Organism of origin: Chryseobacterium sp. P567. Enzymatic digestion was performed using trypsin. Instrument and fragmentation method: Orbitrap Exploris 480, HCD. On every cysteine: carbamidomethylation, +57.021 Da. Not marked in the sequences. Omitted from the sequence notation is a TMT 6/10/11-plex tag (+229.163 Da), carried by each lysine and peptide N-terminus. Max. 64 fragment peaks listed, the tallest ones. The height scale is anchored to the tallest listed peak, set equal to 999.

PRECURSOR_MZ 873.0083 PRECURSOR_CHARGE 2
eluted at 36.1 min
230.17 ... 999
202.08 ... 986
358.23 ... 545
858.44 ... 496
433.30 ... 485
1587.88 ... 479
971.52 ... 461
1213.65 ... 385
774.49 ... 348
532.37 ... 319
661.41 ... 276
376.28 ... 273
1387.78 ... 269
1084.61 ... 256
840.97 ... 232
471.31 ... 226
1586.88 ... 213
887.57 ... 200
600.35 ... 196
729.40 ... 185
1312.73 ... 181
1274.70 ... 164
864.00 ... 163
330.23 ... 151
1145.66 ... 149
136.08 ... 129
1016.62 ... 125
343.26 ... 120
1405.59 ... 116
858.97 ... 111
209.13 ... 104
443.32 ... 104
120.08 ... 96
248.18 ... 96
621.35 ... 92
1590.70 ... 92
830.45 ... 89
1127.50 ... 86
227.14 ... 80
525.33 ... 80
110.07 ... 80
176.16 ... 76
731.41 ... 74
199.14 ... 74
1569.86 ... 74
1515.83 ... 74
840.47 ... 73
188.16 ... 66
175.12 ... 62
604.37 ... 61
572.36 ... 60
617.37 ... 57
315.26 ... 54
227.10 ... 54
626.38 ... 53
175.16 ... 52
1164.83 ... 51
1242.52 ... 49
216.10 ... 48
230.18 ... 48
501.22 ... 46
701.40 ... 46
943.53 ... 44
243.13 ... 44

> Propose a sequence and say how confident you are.
#1 QIEEEIIEVGK, confident

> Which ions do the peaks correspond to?
230.17,whole tag
243.13,internal IE
330.23,a1
358.23,b1
376.28,y1
433.30,y2
443.32,a2
471.31,b2
501.22,internal IEEE
532.37,y3
572.36,a3
600.35,b3
661.41,y4
701.40,a4
729.40,b4
774.49,y5
830.45,a5
858.44,b5
864.00,precursor-H2O^2+
887.57,y6
943.53,a6
971.52,b6
1016.62,y7
1084.61,b7
1145.66,y8
1213.65,b8
1274.70,y9
1312.73,b9
1387.78,y10

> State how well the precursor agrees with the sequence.
By calculation the m/z is 873.0085, which means an error of -0.2 ppm.

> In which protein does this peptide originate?
Ribonuclease Y (rny, A0AAD0YZQ4, Chryseobacterium indologenes), residues 296 to 306; the same sequence is also encoded elsewhere (other genes: 1).

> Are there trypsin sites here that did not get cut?
Missed cleavages: none.